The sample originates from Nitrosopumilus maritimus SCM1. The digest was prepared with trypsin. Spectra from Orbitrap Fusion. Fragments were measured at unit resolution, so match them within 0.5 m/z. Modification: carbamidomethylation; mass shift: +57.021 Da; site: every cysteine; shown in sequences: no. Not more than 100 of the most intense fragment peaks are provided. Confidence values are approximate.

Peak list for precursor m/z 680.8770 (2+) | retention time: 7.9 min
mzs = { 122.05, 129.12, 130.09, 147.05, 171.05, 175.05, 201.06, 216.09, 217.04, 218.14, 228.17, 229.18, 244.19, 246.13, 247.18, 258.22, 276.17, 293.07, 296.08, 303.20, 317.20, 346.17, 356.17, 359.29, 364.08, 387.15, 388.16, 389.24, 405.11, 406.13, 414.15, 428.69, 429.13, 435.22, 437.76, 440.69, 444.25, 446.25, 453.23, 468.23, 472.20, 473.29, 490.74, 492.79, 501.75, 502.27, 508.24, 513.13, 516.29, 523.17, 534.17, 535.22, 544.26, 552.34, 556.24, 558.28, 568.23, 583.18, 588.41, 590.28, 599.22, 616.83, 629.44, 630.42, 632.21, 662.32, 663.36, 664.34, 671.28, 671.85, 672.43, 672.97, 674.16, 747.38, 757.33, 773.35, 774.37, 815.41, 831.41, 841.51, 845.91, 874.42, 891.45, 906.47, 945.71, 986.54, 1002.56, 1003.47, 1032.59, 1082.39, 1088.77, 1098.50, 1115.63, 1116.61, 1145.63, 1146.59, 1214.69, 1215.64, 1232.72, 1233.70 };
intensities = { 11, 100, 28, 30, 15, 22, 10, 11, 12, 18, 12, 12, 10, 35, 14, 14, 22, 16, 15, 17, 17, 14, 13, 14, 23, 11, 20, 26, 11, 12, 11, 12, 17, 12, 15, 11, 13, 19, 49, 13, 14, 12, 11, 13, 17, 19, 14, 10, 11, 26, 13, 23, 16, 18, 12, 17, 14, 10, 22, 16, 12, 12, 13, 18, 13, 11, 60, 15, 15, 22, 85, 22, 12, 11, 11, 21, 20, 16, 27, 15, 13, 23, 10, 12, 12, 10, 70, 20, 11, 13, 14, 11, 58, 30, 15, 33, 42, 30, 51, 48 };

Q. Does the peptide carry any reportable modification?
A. Nope.

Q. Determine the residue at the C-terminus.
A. K, that is, lysine.

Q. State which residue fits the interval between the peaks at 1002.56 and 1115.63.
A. Spacing 113.07 -> leucine or isoleucine (L/I), residue mass 113.08.

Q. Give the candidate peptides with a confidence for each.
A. KSGGSIQDTQIVK [firm, 99%]

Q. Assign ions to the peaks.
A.
129.12  y1-H2O
1002.56  b10
1115.63  b11
1232.72  y12
1233.70  y12 isotope
1214.69  b12
246.13  y2
147.05  y1
1215.64  b12 isotope
1116.61  b11 isotope
831.41  y7
389.24  a5
874.42  b9
671.85  prec-H2O 2+
588.41  y5
773.35  b8
1003.47  b10 isotope
1145.63  y11
1088.77  y10
359.29  y3
229.18  y2-NH3
228.17  y2-H2O
1098.50  b11-NH3
216.09  b2

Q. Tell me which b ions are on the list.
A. b2, b8, b9, b10, b11 and b12.

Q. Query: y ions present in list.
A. y1, y2, y3, y5, y7, y10, y11 and y12.

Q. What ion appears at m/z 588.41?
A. At m/z 588.41: y5, corresponding to the last 5 residues (TQIVK), charge 1+.